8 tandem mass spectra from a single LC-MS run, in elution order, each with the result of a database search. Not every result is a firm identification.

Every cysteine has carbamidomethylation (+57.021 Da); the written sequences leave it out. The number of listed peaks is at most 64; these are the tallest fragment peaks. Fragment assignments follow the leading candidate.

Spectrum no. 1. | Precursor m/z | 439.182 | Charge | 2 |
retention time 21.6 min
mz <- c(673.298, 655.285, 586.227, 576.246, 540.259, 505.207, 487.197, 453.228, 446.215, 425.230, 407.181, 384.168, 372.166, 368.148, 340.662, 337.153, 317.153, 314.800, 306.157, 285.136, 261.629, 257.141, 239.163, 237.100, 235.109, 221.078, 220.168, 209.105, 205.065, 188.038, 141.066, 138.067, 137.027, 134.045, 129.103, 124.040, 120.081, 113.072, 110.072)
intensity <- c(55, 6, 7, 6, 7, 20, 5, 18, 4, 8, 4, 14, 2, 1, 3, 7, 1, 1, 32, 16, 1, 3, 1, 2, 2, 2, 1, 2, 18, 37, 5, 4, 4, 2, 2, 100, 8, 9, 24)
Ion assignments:
- y1, 134.045
- y2, 221.078
- y3, 368.148
- y4, 505.207
- y5, 576.246
- y6, 673.298
- y6 2+, 337.153
- b2, 205.065
- y4-H2O, 487.197
- y6-H2O, 655.285
- b2-CH4SO, 141.066
- b5-CH4SO, 446.215
- parent-CH4SO 2+, 407.181
- int(PAH), 306.157
- int(HFS), 372.166
- int(PAHF), 453.228
- int(PAHFS), 540.259
- imm H, 110.072
- imm F, 120.081
Likeliest peptide: GM[+15.9949]PAHFSD
Probability correct: 0.99
Mods: oxidation on M2
Calculated monoisotopic mass: 876.3436 Da

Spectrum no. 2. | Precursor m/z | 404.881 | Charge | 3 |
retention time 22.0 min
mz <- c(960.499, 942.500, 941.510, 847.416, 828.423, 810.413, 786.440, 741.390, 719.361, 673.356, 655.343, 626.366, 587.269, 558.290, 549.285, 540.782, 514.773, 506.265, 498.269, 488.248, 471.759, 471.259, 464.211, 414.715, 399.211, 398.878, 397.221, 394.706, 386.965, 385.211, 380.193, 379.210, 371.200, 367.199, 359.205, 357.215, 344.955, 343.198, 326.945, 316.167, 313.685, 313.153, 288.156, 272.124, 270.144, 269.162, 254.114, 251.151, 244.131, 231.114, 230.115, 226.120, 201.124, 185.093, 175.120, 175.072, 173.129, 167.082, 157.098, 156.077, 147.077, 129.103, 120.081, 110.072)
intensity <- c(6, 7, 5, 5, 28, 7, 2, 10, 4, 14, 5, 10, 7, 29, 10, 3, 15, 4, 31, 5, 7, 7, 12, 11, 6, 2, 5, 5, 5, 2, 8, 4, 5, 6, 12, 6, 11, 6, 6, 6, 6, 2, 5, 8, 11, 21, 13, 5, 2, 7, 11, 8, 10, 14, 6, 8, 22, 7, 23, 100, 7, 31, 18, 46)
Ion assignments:
- y1, 156.077
- y2, 269.162
- y3, 397.221
- y4, 498.269
- y5, 626.366
- y5 2+, 313.685
- y6, 741.390
- y6 2+, 371.200
- y7, 828.423
- y7 2+, 414.715
- y8, 941.510
- y8 2+, 471.259
- y9 2+, 514.773
- y10 2+, 558.290
- b2, 185.093
- b3, 272.124
- b4, 385.211
- b6, 587.269
- y2-H2O, 251.151
- y3-H2O, 379.210
- y3-NH3, 380.193
- y7-H2O, 810.413
- y9-NH3 2+, 506.265
- y10-H2O 2+, 549.285
- b2-H2O, 167.082
- b3-H2O, 254.114
- b4-H2O, 367.199
- a2, 157.098
- a3, 244.131
- a4, 357.215
- parent-H2O 3+, 398.878
- int(SS-CO), 147.077
- int(SL-CO), 173.129
- int(SS), 175.072
- int(SL), 201.124
- int(TQ), 230.115
- int(SSL-H2O), 270.144
- int(SSL), 288.156
- int(TQL), 343.198
- imm H, 110.072
- y8 2+ M+1, 471.759
Likeliest peptide: PSSLSDKTQLH
Probability correct: 0.99
Mods: none
Calculated monoisotopic mass: 1211.6146 Da

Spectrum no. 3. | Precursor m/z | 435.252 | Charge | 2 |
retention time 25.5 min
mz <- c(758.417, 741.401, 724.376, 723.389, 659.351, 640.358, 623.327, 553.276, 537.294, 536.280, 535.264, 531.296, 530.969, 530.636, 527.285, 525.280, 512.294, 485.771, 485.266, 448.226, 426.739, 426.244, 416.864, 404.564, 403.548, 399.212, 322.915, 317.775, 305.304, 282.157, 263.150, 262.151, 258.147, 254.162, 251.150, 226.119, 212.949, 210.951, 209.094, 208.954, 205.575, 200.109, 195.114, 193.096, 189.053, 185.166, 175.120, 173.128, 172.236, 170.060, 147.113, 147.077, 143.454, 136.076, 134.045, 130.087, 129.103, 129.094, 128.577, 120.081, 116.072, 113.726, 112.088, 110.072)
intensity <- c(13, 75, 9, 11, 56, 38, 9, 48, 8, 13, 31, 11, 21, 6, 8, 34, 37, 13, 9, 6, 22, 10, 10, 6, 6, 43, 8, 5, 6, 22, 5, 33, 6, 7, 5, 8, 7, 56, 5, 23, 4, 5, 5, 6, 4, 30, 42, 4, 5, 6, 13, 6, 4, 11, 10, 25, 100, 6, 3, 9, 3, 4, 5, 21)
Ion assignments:
- y1, 175.120
- y2, 262.151
- y3, 399.212
- y4, 512.294
- y5, 640.358
- y6, 741.401
- y5-NH3, 623.327
- y6-H2O, 723.389
- y6-NH3, 724.376
- parent-H2O 2+, 426.244
- parent-NH3 2+, 426.739
- imm H, 110.072
- imm R-NH3, 112.088
Likeliest peptide: KTQLHSR
Probability correct: 0.99
Mods: none
Calculated monoisotopic mass: 868.4879 Da

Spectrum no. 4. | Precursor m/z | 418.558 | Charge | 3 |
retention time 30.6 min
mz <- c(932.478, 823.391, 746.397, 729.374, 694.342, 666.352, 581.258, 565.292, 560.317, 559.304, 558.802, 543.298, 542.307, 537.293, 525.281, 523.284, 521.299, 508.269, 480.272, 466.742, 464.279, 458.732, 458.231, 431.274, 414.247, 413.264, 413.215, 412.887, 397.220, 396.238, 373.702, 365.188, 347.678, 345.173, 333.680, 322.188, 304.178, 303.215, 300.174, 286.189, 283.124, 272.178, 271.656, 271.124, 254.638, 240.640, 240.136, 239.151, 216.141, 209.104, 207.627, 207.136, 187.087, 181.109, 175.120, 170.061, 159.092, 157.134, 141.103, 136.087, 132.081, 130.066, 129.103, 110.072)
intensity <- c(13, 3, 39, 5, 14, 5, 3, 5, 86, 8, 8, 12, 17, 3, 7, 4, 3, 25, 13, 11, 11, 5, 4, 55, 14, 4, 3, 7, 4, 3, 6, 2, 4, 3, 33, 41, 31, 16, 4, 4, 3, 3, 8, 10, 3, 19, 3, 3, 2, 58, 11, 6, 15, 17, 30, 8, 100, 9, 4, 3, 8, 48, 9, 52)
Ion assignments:
- y1, 175.120
- y2, 303.215
- y3, 431.274
- y3 2+, 216.141
- y4, 560.317
- y5, 746.397
- y5 2+, 373.702
- y6, 932.478
- y6 2+, 466.742
- y7 2+, 523.284
- y8 2+, 558.802
- b2, 209.104
- b3, 322.188
- b4, 508.269
- b4 2+, 254.638
- b5, 694.342
- b5 2+, 347.678
- b6, 823.391
- y2-NH3, 286.189
- y3-H2O, 413.264
- y3-NH3, 414.247
- y3-NH3 2+, 207.627
- y4-H2O, 542.307
- y4-H2O 2+, 271.656
- y5-NH3, 729.374
- y5-NH3 2+, 365.188
- y6-NH3 2+, 458.231
- b3-H2O, 304.178
- a2, 181.109
- a4, 480.272
- a5, 666.352
- int(IW-CO), 272.178
- int(IW), 300.174
- imm H, 110.072
- imm W, 159.092
- y8 2+ M+1, 559.304
Likeliest peptide: HAIWWEQKR
Probability correct: 0.99
Mods: none
Calculated monoisotopic mass: 1252.6465 Da

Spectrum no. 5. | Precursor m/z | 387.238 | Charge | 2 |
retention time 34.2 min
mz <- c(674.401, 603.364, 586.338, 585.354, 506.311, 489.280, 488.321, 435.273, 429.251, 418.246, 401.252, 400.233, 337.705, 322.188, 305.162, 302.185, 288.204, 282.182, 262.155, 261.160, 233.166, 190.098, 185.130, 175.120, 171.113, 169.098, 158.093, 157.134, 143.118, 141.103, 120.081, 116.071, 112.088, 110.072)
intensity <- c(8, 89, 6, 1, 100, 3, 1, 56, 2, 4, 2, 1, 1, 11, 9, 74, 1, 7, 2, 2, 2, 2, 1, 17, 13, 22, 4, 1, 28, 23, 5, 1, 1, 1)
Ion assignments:
- y1, 175.120
- y2, 322.188
- y3, 435.273
- y4, 506.311
- y5, 603.364
- y5 2+, 302.185
- y6, 674.401
- y6 2+, 337.705
- b2, 171.113
- y1-NH3, 158.093
- y2-NH3, 305.162
- y3-NH3, 418.246
- y4-NH3, 489.280
- y5-NH3, 586.338
- a2, 143.118
- int(AP-CO), 141.103
- int(AL-CO), 157.134
- int(AP), 169.098
- int(AL), 185.130
- int(LF-CO), 233.166
- int(LF), 261.160
- int(PAL), 282.182
- int(PALF), 429.251
- imm R-NH3, 112.088
- imm F, 120.081
Likeliest peptide: VAPALFR
Probability correct: 0.99
Mods: none
Calculated monoisotopic mass: 772.4596 Da

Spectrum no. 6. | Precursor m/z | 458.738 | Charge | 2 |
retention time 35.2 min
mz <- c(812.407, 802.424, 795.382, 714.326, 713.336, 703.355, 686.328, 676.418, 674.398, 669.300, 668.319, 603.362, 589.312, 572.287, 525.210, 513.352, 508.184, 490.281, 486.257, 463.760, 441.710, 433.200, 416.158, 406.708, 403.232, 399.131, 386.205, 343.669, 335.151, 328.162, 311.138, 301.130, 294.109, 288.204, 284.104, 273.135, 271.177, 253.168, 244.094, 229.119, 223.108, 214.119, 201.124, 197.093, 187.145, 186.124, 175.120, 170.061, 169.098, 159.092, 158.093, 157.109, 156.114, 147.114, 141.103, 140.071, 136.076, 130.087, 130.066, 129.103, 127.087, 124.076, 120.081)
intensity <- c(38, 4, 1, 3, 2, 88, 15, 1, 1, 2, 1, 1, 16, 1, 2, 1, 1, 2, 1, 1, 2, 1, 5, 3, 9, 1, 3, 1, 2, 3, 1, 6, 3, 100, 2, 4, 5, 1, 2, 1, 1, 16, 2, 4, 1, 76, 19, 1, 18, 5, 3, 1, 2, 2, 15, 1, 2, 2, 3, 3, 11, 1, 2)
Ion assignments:
- y1, 175.120
- y2, 288.204
- y3, 403.232
- y4, 589.312
- y5, 703.355
- y6, 802.424
- b2, 214.119
- b3, 328.162
- y1-H2O, 157.109
- y1-NH3, 158.093
- y2-NH3, 271.177
- y3-NH3, 386.205
- y4-NH3, 572.287
- y5-NH3, 686.328
- y5-NH3 2+, 343.669
- b2-NH3, 197.093
- b3-NH3, 311.138
- a2, 186.124
- int(DI-CO), 201.124
- int(DI), 229.119
- int(NW-CO), 273.135
- int(NW), 301.130
- int(NWD), 416.158
- imm W, 159.092
Likeliest peptide: NVNWDIR
Probability correct: 0.99
Mods: none
Calculated monoisotopic mass: 915.4563 Da

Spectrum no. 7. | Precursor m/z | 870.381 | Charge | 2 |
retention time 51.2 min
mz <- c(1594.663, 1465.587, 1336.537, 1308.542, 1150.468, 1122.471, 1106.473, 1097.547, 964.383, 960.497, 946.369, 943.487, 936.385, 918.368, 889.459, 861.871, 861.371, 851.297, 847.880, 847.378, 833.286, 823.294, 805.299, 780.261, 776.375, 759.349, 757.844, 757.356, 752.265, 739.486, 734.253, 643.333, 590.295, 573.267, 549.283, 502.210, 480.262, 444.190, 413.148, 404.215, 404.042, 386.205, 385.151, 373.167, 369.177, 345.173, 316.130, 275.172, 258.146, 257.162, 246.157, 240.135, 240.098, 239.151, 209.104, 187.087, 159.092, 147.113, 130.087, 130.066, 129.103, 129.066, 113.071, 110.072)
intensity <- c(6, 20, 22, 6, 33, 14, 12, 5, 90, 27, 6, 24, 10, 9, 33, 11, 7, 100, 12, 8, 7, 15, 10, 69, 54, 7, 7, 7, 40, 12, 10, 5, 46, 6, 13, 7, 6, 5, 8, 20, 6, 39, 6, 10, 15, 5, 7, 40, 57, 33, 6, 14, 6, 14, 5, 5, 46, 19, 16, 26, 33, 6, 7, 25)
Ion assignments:
- y1, 147.113
- y2, 275.172
- y3, 404.215
- y4, 590.295
- y5, 776.375
- y6, 889.459
- y7, 960.497
- y1-H2O, 129.103
- y1-NH3, 130.087
- y2-H2O, 257.162
- y2-NH3, 258.146
- y3-H2O, 386.205
- y4-NH3, 573.267
- y5-NH3, 759.349
- b3-H2O, 413.148
- parent-NH3 2+, 861.871
- int(WE), 316.130
- int(WW-CO), 345.173
- int(WW), 373.167
- int(WEQ), 444.190
- int(WWE), 502.210
- imm W, 159.092
Likeliest peptide: Q[+0.9840]DWSDFALWWEQK
Probability correct: 0.65
Other candidates: QDWSDFALWWEQK at M+1, 0.25

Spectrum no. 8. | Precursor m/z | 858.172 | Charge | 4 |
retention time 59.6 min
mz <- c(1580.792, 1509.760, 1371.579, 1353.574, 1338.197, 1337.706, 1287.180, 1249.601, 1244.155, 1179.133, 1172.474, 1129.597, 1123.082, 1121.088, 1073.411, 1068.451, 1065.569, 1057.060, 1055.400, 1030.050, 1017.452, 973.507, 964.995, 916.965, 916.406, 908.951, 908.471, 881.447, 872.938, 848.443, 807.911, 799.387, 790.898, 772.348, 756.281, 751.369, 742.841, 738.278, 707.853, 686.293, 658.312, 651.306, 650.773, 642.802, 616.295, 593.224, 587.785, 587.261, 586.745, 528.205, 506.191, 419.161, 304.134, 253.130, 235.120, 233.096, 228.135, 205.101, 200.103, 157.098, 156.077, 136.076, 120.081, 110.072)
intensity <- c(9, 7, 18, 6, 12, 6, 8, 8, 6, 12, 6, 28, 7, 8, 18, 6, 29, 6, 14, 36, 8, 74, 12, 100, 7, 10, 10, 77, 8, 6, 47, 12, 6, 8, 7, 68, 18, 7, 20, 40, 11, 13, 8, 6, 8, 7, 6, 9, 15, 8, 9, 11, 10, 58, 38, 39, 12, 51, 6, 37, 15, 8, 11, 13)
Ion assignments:
- y1, 156.077
- y2, 253.130
- y6, 658.312
- y8, 772.348
- y10, 916.406
- y11, 1017.452
- y13 2+, 651.306
- y14 2+, 707.853
- y15 2+, 751.369
- y16 2+, 807.911
- y17 2+, 881.447
- y18 2+, 916.965
- y19 2+, 973.507
- y20 2+, 1030.050
- y21 2+, 1065.569
- y22 2+, 1129.597
- y23 2+, 1179.133
- y25 2+, 1287.180
- b2, 233.096
- b3, 304.134
- b4, 419.161
- b5, 506.191
- b6, 593.224
- b10, 1073.411
- b11, 1172.474
- b13, 1371.579
- y2-H2O, 235.120
- y13-NH3 2+, 642.802
- y17-NH3 2+, 872.938
- y19-NH3 2+, 964.995
- y21-NH3 2+, 1057.060
- y22-NH3 2+, 1121.088
- b7-H2O, 738.278
- b10-H2O, 1055.400
- b13-H2O, 1353.574
- a2, 205.101
- int(QA), 200.103
- int(VQ), 228.135
- imm H, 110.072
- imm F, 120.081
- imm Y, 136.076
Likeliest peptide: TMADSSYTSEVQAILAFLSLQRTGSGGPGNHPH
Probability correct: 0.99
Mods: none
Calculated monoisotopic mass: 3428.6419 Da

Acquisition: The sample derives from Homo sapiens. Fragmented by HCD.